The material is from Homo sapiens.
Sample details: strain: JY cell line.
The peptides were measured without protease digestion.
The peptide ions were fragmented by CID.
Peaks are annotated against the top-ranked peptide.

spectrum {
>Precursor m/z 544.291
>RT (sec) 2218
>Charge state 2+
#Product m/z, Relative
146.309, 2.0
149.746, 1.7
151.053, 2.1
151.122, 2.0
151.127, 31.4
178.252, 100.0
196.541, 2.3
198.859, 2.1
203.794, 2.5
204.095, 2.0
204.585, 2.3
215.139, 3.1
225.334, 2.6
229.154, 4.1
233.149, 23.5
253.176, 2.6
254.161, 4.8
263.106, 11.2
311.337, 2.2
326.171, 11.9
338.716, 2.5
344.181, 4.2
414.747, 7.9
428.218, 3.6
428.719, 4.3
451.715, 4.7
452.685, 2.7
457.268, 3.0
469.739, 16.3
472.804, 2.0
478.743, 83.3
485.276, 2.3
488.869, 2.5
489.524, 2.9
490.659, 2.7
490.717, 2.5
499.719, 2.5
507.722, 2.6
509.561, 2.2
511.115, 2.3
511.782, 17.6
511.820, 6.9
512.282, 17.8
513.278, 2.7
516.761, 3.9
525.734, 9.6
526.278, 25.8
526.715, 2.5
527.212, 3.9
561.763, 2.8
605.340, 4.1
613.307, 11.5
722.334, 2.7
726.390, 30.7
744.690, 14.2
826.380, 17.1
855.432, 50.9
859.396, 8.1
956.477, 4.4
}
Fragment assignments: 215.14 [y2-H2O], 233.15 [y2], 254.16 [b2], 344.18 [y3-H2O], 428.22 [b8^2+], 457.27 [y4-H2O], 469.74 [b9-H2O^2+], 478.74 [b9^2+], 613.31 [b6], 726.39 [b7], 855.43 [b8], 956.48 [b9]
Candidate peptides: {"RPNSSALETL": 0.98}
Mods: none | Elemental formula: C45H78N14O17 | Theoretical neutral mass: 1086.5669 Da | Share of listed intensity explained: 39% | Backbone bonds with an ion: 5 of 9 | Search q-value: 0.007 | Taxon: Homo sapiens | Precursor neutral mass: 1086.567 Da